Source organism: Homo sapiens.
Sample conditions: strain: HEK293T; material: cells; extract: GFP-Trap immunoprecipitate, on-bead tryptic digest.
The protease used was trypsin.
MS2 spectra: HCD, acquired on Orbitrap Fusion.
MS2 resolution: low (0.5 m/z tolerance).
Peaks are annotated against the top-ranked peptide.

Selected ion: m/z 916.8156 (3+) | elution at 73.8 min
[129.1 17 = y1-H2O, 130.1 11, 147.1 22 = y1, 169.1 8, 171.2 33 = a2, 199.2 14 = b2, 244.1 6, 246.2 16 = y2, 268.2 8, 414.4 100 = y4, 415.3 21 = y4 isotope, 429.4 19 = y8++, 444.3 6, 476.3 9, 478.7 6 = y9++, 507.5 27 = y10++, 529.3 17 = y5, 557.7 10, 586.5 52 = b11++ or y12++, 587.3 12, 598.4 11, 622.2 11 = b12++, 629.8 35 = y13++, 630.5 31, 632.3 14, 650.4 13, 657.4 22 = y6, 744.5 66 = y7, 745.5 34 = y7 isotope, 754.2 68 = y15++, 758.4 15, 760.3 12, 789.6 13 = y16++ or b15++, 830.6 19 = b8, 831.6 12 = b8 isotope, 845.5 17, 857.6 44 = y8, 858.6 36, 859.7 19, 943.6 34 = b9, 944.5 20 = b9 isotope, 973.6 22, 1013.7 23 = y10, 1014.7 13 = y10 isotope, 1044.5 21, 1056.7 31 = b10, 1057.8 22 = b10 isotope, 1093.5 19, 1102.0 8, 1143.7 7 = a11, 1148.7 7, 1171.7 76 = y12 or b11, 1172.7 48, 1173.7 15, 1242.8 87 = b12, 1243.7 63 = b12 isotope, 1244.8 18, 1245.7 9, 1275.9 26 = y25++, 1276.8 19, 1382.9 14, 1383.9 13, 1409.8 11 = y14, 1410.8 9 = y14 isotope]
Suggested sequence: VVGGFDRVLLDAPC[+47.9847]SGTGVISKDPAVK - tentative
Observed mass: 2747.425 Da